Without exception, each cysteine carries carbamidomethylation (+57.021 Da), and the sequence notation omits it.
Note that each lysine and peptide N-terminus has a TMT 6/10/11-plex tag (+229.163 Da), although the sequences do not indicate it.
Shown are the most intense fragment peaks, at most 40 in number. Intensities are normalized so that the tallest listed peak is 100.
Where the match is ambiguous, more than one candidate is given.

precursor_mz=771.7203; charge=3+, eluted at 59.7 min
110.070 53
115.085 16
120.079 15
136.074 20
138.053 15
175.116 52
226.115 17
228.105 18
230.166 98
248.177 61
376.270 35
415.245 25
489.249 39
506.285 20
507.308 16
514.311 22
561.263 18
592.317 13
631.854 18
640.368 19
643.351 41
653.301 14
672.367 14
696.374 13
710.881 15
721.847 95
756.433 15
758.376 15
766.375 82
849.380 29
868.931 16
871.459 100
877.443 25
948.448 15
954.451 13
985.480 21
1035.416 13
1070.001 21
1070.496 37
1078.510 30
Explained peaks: 175.116 y1; 489.249 y3; 721.847 y11^2; 415.245 b2; 514.311 b3; 643.351 b4; 756.433 b5; 871.459 b6; 230.166 tag ion
Best hit: GQVQ[+0.9840]LDPQTLQDRDWQR [90%]
Modified residues: deamidation on Q4
Theoretical neutral mass: 2312.1712 Da
Mass error: -13.9 ppm
Backbone bonds with an ion: 7 of 16
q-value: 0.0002
Organism: Mus musculus
Precursor neutral mass: 2312.139 Da

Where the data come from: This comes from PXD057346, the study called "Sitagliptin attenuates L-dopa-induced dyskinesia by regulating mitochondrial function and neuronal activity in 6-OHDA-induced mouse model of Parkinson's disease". The biological material was derived from Mus musculus. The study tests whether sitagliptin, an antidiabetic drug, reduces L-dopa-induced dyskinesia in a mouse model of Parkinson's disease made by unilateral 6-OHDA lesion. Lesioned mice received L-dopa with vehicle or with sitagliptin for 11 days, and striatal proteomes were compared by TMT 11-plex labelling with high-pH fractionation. Sample conditions: run type: fraction series; material: striatum; mixed conditions: vehicle + L-dopa and sitagliptin + L-dopa; fraction: fraction 07. The peptides come from proteins digested with trypsin. Mass spectrometer Orbitrap Exploris 240, fragmentation HCD.